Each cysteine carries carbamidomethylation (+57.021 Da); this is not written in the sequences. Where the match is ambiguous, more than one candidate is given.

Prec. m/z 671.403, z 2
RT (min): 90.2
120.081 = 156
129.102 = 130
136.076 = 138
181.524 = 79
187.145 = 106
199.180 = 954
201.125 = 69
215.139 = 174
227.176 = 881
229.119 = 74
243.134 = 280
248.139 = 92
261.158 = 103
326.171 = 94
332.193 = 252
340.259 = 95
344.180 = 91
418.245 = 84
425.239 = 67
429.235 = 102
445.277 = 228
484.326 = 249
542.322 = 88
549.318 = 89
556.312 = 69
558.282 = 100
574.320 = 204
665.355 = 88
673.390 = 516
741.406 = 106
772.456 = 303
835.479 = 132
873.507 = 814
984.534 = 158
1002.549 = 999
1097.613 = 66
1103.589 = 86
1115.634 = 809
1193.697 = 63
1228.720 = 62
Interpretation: LLIETVVEIANK (prob. 0.99)
Elemental formula: C61H108N14O19; Theoretical neutral mass: 1340.7915 Da; Intensity explained: 82%; Bonds covered: 10 of 11; Source protein: U2 small nuclear ribonucleoprotein family protein, putative (TGME49_205010, S8F8W2); Residues: 913-924; Organism: Toxoplasma gondii; Precursor neutral mass: 1340.791 Da
Ions assigned:
120.081 = 156 (unassigned)
129.102 = 130 (y1-H2O+)
136.076 = 138 (unassigned)
181.524 = 79 (unassigned)
187.145 = 106 (unassigned)
199.180 = 954 (a2+)
201.125 = 69 (TV internal)
215.139 = 174 (IE-CO internal)
227.176 = 881 (b2+)
229.119 = 74 (VE internal)
243.134 = 280 (IE internal)
248.139 = 92 (unassigned)
261.158 = 103 (y2+)
326.171 = 94 (IET-H2O internal)
332.193 = 252 (y3+)
340.259 = 95 (b3+)
344.180 = 91 (IET internal)
418.245 = 84 (unassigned)
425.239 = 67 (unassigned)
429.235 = 102 (ETVV internal)
445.277 = 228 (y4+)
484.326 = 249 (unassigned)
542.322 = 88 (unassigned)
549.318 = 89 (y10-H2O++)
556.312 = 69 (y5-H2O+)
558.282 = 100 (unassigned)
574.320 = 204 (y5+)
665.355 = 88 (unassigned)
673.390 = 516 (y6+)
741.406 = 106 (unassigned)
772.456 = 303 (y7+)
835.479 = 132 (unassigned)
873.507 = 814 (y8+)
984.534 = 158 (y9-H2O+)
1002.549 = 999 (y9+)
1097.613 = 66 (y10-H2O+)
1103.589 = 86 (unassigned)
1115.634 = 809 (y10+)
1193.697 = 63 (unassigned)
1228.720 = 62 (y11+)

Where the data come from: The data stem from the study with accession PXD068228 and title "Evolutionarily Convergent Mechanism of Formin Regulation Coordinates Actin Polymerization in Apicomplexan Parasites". Organism(s): Toxoplasma gondii ME49. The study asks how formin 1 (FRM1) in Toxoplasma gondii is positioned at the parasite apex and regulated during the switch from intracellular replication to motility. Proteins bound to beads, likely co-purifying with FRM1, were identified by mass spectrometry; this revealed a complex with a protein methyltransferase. Conditions of this sample: strain: ME49; extract: in-gel tryptic digest. Digestion was done with trypsin. Recorded on Orbitrap Eclipse.